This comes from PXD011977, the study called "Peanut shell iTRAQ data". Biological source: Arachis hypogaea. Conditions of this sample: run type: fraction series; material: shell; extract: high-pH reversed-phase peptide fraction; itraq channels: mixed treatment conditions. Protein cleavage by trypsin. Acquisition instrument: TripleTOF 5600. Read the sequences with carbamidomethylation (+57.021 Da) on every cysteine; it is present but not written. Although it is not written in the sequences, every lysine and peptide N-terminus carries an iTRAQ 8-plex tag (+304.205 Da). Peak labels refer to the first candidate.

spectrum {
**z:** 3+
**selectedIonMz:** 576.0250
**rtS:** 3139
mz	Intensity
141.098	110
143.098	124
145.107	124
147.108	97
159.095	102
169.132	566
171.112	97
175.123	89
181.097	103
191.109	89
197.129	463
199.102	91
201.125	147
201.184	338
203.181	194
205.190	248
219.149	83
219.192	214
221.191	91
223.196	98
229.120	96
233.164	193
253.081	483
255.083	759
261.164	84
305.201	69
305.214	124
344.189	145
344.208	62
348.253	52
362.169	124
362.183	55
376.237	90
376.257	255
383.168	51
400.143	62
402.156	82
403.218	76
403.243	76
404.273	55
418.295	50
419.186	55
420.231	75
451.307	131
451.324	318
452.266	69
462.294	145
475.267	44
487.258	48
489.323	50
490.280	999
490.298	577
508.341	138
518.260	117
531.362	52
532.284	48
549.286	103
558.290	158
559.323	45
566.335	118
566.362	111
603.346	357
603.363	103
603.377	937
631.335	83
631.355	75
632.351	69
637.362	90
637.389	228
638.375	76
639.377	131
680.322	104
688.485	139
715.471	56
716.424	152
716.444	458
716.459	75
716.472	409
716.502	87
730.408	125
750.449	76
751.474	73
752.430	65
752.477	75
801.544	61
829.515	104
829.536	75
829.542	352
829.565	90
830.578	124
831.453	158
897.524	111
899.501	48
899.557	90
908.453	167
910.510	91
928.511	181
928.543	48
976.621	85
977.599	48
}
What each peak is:
305.21  whole tag
348.25  a_1
376.26  b_1
451.32  y_1
462.29  a_2
490.30  b_2
566.34  y_2
603.38  b_3
637.39  y_3
716.46  b_4
829.54  b_5
897.52  y_5
976.62  b_6
First choice: ANLILFLADK
Probability correct: 0.99
Modifications: only the fixed ones; Chemical formula: C67[13C]14H136N18[15N]2O20; Calculated mass: 1725.0650 Da; Explained intensity: 21%; Bonds covered: 9 of 9; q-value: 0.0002; Protein match: Thioredoxin-like protein Clot (Ahy_A07g036163, A0A444Y1T0); Precursor neutral mass: 1725.053 Da; Order taken from the database: none